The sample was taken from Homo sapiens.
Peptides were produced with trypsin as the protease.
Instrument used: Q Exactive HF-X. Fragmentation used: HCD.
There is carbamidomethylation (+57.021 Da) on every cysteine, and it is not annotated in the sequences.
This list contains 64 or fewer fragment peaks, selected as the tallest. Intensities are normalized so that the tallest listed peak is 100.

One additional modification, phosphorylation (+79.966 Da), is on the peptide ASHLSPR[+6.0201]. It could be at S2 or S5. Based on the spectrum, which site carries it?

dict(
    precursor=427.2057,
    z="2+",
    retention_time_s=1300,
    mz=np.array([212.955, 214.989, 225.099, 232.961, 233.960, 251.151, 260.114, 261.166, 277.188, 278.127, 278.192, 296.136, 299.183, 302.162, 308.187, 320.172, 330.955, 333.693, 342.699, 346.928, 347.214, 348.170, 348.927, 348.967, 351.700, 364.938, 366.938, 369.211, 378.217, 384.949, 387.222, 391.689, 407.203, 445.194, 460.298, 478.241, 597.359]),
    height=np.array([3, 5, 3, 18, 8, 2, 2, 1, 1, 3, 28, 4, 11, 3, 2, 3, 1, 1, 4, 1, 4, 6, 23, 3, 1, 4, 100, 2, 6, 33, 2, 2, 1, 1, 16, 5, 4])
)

Putting the modification on S5 matches b_3 at 296.136, y_5^2+ at 348.170 and y_3 at 445.194; putting it on S2 does not. The site is S5, and the peptide is written ASHLS[+79.9663]PR[+6.0201].

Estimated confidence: 0.95
Could also be: ASHIS[+79.9663]PR[+6.0201] [0.05]
Fragment ions, assuming the first: 278.192 (y_2); 445.194 (y_3); 348.170 (y_5^2+); 391.689 (y_6^2+); 296.136 (b_3); 261.166 (y_2-17); 347.214 (y_3-98); 460.298 (y_4-98); 597.359 (y_5-98); 299.183 (y_5-98^2+); 342.699 (y_6-98^2+); 278.127 (b_3-18); 478.241 (b_5-98); 378.217 (p-98^2+)